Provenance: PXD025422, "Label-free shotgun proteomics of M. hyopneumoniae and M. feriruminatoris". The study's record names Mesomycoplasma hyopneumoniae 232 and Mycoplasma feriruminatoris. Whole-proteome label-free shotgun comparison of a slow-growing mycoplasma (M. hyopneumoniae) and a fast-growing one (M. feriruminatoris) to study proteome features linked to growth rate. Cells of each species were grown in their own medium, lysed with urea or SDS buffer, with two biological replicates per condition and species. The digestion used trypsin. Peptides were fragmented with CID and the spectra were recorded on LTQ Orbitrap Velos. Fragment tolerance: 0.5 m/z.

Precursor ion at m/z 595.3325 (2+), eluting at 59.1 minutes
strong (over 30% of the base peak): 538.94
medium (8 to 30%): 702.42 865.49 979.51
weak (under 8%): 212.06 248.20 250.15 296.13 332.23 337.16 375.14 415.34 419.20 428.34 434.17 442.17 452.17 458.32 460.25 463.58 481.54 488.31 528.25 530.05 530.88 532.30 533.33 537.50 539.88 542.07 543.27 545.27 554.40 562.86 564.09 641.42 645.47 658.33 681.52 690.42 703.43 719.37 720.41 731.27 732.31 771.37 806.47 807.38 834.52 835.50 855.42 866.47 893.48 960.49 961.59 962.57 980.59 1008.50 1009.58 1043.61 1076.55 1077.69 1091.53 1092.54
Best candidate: IPNYGIISGQK - secure
Formula: C54H88N14O16; Theoretical neutral mass: 1188.6503 Da; Precursor mass error: +0.1 ppm; Explained intensity: 67%; Protein: Cysteine--tRNA ligase (cysS, Q5ZZP6); Observed mass: 1188.650 Da; Residues whose order the peaks leave open: G9-K11
Fragment ions: 332.23 y3, 419.20 y4, 532.30 y5, 645.47 y6, 702.42 y7, 865.49 y8, 979.51 y9, 1076.55 y10, 538.94 y10^2+, 488.31 b4, 545.27 b5, 658.33 b6, 961.59 y9-H2O, 528.25 b5-NH3, 460.25 a4, 533.33 y5 isotope, 703.43 y7 isotope, 866.47 y8 isotope, 980.59 y9 isotope, 1077.69 y10 isotope